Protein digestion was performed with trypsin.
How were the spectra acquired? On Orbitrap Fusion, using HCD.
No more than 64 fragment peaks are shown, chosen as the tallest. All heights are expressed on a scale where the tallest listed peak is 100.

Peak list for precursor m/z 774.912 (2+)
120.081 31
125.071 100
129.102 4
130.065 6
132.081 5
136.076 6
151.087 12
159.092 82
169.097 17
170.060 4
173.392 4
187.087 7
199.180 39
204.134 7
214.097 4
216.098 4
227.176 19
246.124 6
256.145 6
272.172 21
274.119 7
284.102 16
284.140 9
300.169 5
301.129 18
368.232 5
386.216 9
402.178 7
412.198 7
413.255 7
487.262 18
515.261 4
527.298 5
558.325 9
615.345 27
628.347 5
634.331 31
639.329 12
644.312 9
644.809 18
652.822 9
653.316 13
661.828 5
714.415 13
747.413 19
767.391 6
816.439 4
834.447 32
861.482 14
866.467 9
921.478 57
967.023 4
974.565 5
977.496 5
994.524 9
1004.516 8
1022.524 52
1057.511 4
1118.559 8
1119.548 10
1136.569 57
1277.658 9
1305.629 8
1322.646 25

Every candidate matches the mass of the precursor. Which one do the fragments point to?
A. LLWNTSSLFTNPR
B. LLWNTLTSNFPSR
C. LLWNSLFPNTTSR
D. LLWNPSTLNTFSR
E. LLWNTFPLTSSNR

A: LLWNTSSLFTNPR. b and y ions that find a matching peak: 16 for A, 9 for B, 7 for C, 7 for D and 9 for E.

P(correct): 99%
Assigned peaks: imm F = 120.081, imm W = 159.092, a2 = 199.180, internal-NT = 216.098, b2 = 227.176, y2 = 272.172, internal-LW = 300.169, internal-WN = 301.129, y3 = 386.216, internal-WNT = 402.178, b3 = 413.255, y4 = 487.262, internal-LWNT = 515.261, b4 = 527.298, b5 = 628.347, y5 = 634.331, y11-H2O^2 = 652.822, y11-NH3^2 = 653.316, y11^2 = 661.828, y6 = 747.413, y7-H2O = 816.439, y7 = 834.447, y8 = 921.478, y9-H2O = 1004.516, y9 = 1022.524, y10-H2O = 1118.559, y10-NH3 = 1119.548, y10 = 1136.569, b11 = 1277.658, y11-NH3 = 1305.629, y11 = 1322.646